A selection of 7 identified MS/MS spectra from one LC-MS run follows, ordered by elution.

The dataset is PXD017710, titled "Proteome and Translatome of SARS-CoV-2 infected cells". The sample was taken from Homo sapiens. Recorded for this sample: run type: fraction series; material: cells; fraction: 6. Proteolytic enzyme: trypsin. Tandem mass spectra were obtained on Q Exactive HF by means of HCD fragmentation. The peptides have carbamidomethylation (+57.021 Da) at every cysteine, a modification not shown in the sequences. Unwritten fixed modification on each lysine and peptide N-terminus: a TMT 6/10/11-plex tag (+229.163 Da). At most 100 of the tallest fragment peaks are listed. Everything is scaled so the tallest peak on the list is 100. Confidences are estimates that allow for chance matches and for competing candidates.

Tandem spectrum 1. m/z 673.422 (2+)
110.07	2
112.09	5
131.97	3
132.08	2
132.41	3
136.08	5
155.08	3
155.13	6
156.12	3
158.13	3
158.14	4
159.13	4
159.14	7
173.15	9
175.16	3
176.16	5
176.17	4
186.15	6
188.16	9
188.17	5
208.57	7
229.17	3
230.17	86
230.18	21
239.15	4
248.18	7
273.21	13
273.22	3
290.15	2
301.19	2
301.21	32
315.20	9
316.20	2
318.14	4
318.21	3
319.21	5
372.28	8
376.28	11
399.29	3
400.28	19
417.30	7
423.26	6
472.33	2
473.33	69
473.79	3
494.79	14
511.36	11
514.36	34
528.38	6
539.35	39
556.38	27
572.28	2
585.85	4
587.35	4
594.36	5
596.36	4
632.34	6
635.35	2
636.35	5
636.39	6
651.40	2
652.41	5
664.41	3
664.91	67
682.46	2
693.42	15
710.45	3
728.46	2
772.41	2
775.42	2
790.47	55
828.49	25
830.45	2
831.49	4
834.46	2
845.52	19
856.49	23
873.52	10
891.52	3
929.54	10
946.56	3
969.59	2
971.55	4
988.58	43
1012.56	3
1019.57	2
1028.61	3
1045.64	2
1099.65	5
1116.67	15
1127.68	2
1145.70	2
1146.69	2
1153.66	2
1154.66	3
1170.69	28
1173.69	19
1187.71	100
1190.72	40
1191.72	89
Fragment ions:
112.09	Imm-R-NH3
136.08	Imm-Y
230.17	cleaved tag
273.21	a1
301.21	b1
318.14	int. PGY
318.21	b4-H2O++
372.28	a2
376.28	y1
400.28	b2
473.33	y2
473.79	y6++
528.38	a3
539.35	b3-NH3
556.38	b3
636.39	y3
664.41	prec-H2O++
664.91	prec-NH3++
682.46	a5
710.45	b5
790.47	y5
845.52	a6
856.49	b6-NH3
873.52	b6
929.54	y6-NH3
946.56	y6
1028.61	y7-NH3
1045.64	y7
Sequence: AVRPGYPK
Conf.: 99%
Backbone bonds with an ion: 6 of 7; Order taken from the database: P4-G5

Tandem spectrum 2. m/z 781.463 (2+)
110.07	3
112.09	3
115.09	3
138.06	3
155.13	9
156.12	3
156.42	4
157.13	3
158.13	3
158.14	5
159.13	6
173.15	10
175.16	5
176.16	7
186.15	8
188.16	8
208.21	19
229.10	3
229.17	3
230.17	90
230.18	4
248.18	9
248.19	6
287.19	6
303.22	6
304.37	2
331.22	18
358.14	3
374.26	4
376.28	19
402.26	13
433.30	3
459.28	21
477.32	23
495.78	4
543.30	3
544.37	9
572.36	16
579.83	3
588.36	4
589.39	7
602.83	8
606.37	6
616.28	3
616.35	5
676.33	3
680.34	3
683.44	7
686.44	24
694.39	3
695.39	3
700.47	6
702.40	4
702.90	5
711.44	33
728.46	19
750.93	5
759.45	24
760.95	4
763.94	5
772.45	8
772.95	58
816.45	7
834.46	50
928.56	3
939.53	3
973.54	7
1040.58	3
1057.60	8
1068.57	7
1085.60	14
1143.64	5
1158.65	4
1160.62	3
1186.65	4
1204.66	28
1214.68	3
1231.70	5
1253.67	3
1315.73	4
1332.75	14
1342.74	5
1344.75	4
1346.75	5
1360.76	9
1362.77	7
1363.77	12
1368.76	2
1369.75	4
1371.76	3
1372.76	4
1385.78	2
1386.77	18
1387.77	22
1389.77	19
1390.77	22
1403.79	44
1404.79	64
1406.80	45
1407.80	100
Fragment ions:
112.09	Imm-R-NH3
230.17	cleaved tag
303.22	a1
331.22	b1
358.14	int. PME
374.26	a2
376.28	y1
402.26	b2
459.28	b3
477.32	y2
495.78	y6++
543.30	b8++
544.37	a4
572.36	b4
588.36	y3-H2O
606.37	y3
616.35	y9++
700.47	a5
711.44	b5-NH3
728.46	b5
772.45	prec-H2O++
772.95	prec-NH3++
816.45	y5-H2O
834.46	y5
939.53	b7-NH3
973.54	y6-NH3
1057.60	a8
1068.57	b8-NH3
1085.60	b8
1143.64	y8-NH3
1158.65	a9
1186.65	b9
1214.68	y9-NH3
1231.70	y9
Sequence: TAGLRPMETK
Conf.: 99%
Backbone bonds with an ion: 8 of 9; Order taken from the database: P6-M7

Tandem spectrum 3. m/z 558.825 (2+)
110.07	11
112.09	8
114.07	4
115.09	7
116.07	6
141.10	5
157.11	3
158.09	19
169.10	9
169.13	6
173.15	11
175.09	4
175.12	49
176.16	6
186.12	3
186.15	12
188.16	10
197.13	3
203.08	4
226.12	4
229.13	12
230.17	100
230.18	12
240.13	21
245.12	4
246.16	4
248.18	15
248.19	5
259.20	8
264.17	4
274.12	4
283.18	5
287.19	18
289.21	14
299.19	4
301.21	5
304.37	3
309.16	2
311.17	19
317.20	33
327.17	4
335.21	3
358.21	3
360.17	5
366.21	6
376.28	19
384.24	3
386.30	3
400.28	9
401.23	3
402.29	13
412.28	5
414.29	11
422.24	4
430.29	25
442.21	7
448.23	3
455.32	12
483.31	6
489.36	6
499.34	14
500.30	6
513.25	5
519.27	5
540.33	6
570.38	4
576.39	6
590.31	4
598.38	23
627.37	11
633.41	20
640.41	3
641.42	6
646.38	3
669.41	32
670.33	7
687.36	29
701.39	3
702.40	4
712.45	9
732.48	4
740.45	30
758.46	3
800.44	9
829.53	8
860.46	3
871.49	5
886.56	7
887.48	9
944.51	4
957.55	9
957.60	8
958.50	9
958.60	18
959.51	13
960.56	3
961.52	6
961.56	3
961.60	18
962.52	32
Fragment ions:
112.09	Imm-R-NH3
157.11	y1-H2O
158.09	y1-NH3
175.12	y1
229.13	y2-NH3
230.17	cleaved tag
240.13	int. PAA
246.16	y2
274.12	int. AAM
289.21	a1
311.17	int. PAAA
317.20	b1
360.17	y3-NH3
402.29	a2
412.28	b2-H2O
430.29	b2
442.21	int. PAAAM
448.23	y4
499.34	a3
513.25	int. PAAAMA
519.27	y5
570.38	a4
590.31	y6
598.38	b4
641.42	a5
669.41	b5
670.33	y7-NH3
687.36	y7
712.45	a6
740.45	b6
800.44	y8
871.49	b7
Sequence: SLPAAAMAR
Conf.: 99%
Backbone bonds with an ion: 8 of 8; Order taken from the database: none
Probably co-isolated: GPVGSLK (2+), giving y1 376.28, b2 384.24, b3 483.31, y2 489.36, b4 540.33, y3 576.39, b5 627.37, y4 633.41, y5 732.48, y6 829.53

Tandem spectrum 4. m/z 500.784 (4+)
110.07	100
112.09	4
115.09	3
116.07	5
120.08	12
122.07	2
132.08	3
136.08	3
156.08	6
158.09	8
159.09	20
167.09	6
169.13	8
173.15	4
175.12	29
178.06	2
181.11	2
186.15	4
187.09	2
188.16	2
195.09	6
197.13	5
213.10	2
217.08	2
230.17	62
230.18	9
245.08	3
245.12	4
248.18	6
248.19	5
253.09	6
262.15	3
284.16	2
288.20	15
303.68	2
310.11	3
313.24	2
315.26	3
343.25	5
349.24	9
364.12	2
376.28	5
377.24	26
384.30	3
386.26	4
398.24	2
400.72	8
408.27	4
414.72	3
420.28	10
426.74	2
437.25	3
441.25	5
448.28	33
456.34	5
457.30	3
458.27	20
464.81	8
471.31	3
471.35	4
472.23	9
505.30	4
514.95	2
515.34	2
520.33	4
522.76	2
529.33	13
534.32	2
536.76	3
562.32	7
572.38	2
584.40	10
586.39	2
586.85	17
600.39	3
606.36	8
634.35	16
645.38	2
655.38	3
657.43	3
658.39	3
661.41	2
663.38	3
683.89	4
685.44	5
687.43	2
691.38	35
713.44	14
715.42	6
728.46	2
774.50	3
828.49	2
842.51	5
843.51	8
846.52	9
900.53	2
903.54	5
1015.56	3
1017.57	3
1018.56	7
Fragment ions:
110.07	Imm-H
112.09	Imm-R-NH3
120.08	Imm-F
158.09	y1-NH3
159.09	Imm-W
167.09	int. GH-CO
169.13	int. PV-CO
175.12	y1
195.09	int. GH
197.13	int. PV
217.08	int. DE-CO
230.17	cleaved tag
245.08	int. DE
245.12	y2-NH3
253.09	int. HD
262.15	y2
284.16	int. PVS
310.11	int. GHD
349.24	a1
377.24	b1
408.27	y5++
414.72	b5++
420.28	a2
437.25	y9+++
441.25	y4-NH3
448.28	b2
458.27	y4
464.81	y6++
471.35	int. LK
472.23	b6++
514.95	b9+++
520.33	y7-H2O++
529.33	y7++
536.76	b7++
586.85	y8++
600.39	int. ELK
606.36	a3
634.35	b3
655.38	y9++
663.38	a4
683.89	y10++
691.38	b4
715.42	int. DELK
Sequence: FAWGHDELKPVSR
Conf.: 99%
Backbone bonds with an ion: 11 of 12; Order taken from the database: P10-V11

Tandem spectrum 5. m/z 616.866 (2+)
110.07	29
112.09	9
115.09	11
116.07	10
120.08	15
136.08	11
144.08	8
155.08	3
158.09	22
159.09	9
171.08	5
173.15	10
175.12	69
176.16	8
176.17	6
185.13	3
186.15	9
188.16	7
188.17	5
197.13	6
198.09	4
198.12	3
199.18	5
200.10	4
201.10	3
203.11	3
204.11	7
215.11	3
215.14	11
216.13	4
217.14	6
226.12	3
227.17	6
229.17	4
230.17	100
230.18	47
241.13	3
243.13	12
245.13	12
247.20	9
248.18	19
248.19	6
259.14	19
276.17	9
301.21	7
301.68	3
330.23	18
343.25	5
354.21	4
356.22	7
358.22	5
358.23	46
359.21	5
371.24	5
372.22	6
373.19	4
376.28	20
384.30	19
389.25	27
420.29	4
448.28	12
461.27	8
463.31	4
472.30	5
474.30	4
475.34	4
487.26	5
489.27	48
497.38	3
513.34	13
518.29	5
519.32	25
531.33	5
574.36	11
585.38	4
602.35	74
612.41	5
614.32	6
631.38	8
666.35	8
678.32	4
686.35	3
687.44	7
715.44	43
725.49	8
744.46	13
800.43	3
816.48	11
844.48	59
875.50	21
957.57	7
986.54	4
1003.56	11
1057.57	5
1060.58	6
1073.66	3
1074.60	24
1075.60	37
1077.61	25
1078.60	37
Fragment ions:
112.09	Imm-R-NH3
158.09	y1-NH3
175.12	y1
230.17	cleaved tag
259.14	y2-NH3
276.17	y2
330.23	a1
356.22	int. LLE
358.22	int. MLL
358.23	b1
371.24	y3-H2O
372.22	y3-NH3
389.25	y3
461.27	a2
487.26	int. MLLE
489.27	b2
518.29	y4
574.36	a3
602.35	b3
631.38	y5
687.44	a4
715.44	b4
744.46	y6
816.48	a5
844.48	b5
875.50	y7
957.57	b6
Sequence: QMLLELTR
Conf.: 99%
Backbone bonds with an ion: 7 of 7; Order taken from the database: none

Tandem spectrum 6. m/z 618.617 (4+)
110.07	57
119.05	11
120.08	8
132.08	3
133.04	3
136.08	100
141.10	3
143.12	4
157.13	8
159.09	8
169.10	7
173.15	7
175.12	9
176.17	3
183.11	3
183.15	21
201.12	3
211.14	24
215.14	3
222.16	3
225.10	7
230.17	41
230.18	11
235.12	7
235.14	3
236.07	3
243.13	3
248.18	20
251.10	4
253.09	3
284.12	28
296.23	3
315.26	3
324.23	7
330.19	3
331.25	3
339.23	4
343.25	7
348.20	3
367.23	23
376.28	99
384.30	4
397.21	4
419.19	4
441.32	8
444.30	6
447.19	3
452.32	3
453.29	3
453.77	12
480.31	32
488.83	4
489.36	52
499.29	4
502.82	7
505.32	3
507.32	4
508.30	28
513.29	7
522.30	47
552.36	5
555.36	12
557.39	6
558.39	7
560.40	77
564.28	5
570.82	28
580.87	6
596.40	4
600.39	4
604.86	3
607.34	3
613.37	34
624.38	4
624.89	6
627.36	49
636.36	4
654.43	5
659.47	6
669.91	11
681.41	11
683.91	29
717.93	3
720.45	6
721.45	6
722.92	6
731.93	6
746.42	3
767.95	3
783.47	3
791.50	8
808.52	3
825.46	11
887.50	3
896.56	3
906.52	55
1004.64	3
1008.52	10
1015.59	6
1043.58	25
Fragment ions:
110.07	Imm-H
136.08	Imm-Y
141.10	int. PA-CO
169.10	int. PA
183.15	int. LP-CO
211.14	int. LP
215.14	int. TL
225.10	int. DH-CO
230.17	cleaved tag
235.12	int. HP
253.09	int. DH
284.12	int. PAD
324.23	int. PII
339.23	a1
348.20	int. HPI
367.23	b1
376.28	y1
397.21	int. IPAD
447.19	int. PADY
452.32	a2
453.77	b6++
480.31	b2
489.36	y2
513.29	b7-H2O++
522.30	b7++
560.40	y3
564.28	int. PTLDH
570.82	b8++
607.34	int. PIIPAD
627.36	b9++
659.47	y4
683.91	b10++
767.95	b12++
783.47	y12++
791.50	b5
825.46	b13++
906.52	b6
1015.59	a7
1043.58	b7
Sequence: HLPTLDHPIIPADYVAIK
Conf.: 99%
Backbone bonds with an ion: 14 of 17; Order taken from the database: P3-L5, P11-A12

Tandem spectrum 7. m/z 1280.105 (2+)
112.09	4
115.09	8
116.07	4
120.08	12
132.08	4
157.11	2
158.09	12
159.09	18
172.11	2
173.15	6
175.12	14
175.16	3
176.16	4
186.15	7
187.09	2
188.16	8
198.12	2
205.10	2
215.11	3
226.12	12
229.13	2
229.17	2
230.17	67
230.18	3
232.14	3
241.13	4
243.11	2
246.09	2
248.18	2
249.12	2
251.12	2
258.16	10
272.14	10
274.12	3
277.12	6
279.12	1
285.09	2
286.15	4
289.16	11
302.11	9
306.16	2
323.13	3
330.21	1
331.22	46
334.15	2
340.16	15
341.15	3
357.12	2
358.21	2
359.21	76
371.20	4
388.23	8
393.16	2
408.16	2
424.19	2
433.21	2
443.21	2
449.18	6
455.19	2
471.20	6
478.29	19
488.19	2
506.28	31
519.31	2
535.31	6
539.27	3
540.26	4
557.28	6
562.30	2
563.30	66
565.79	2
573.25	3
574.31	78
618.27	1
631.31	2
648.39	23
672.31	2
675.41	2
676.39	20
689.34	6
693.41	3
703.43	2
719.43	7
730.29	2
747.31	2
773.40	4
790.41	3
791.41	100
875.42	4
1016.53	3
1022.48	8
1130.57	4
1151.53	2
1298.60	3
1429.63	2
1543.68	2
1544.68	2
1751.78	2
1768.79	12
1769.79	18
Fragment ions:
112.09	Imm-R-NH3
120.08	Imm-F
157.11	y1-H2O
158.09	y1-NH3
159.09	Imm-W
175.12	y1
198.12	int. PQ-CO
205.10	int. FG
215.11	y2-NH3
226.12	int. PQ
230.17	cleaved tag
232.14	y2
243.11	int. QN
246.09	int. NM
249.12	int. FE-CO
251.12	int. MF-CO
258.16	int. WV-CO
272.14	y3-NH3
274.12	int. WD-CO
277.12	int. FE
279.12	int. MF
286.15	int. WV
289.16	y3
302.11	int. WD
306.16	int. FW-CO
331.22	a1
334.15	int. FW
340.16	int. PQN
341.15	int. DPQ
359.21	b1
371.20	y4-NH3
388.23	y4
393.16	int. NMF
408.16	int. MFE
424.19	int. FEF
433.21	int. FGID
449.18	int. FWD
455.19	int. DPQN
471.20	int. PQNM
478.29	a2
488.19	int. WDW
506.28	b2
535.31	a3
557.28	y5-NH3
563.30	b3
574.31	y5
618.27	int. PQNMF
648.39	a4
672.31	y6-NH3
676.39	b4
689.34	y6
747.31	int. PQNMFE
773.40	b5-H2O
791.41	b5
875.42	y7
1016.53	b7
1022.48	y8
1130.57	b8
1151.53	y9
1298.60	y10
1429.63	y11
1543.68	y12
1544.68	y12 isotope
1751.78	y14-NH3
1768.79	y14
1769.79	y14 isotope
Sequence: EFGIDPQNMFEFWDWVGGR
Conf.: 99%
Backbone bonds with an ion: 17 of 18; Order taken from the database: P6-Q7